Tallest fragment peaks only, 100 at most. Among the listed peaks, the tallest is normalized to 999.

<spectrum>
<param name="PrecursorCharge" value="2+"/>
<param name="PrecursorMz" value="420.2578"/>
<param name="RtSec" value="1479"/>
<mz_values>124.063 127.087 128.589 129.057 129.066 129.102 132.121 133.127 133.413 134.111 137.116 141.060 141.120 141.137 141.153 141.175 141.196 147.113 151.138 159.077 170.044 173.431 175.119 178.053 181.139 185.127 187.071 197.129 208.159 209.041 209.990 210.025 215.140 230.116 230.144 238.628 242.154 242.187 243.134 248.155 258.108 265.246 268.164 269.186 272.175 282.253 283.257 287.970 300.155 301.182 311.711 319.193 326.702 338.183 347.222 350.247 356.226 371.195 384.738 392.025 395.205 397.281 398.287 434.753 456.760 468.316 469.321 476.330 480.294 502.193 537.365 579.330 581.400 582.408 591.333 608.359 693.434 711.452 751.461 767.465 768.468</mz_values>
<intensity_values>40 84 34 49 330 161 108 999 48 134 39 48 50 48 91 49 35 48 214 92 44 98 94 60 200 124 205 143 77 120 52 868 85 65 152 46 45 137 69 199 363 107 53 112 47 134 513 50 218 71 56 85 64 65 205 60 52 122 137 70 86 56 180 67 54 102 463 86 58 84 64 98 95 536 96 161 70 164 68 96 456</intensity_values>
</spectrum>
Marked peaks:
ion	m/z
b(2)	129.066
y(1)-H2O	133.127
y(1)-NH3	134.111
y(1)	151.138
a(3)	230.116
b(3)	258.108
y(2)-H2O	265.246
y(2)	283.257
internal GEL	300.155
internal ADK(+4.03)	319.193
y(6)-H2O^2	347.222
y(6)^2	356.226
b(4)	371.195
y(7)^2	384.738
y(3)	398.287
y(4)	469.321
y(5)	582.408
y(6)-H2O	693.434
y(6)	711.452
y(7)	768.468
Rank 1: AGELADK(+4.03)K(+4.03)
Estimated probability: 99%
Elemental formula: C35H54[2H]8N10O13 | Calculated monoisotopic mass: 838.5000 Da | Mass error: +1.3 ppm | Share of listed intensity explained: 48% | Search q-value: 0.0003 | Protein match: Probable ATP-dependent RNA helicase DDX23 (DDX23, Q9BUQ8) | Position in protein: 2-9 | Order not fixed by the main ion series: none

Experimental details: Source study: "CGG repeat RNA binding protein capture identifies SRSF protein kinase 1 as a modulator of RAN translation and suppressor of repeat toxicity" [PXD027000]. Derived from Homo sapiens. Sample conditions: strain: HEK293T; material: cells; extract: FLAG pull-down of PP7-tagged RNA. The digesting enzyme was trypsin. Mass spectrometer Orbitrap Fusion, fragmentation HCD.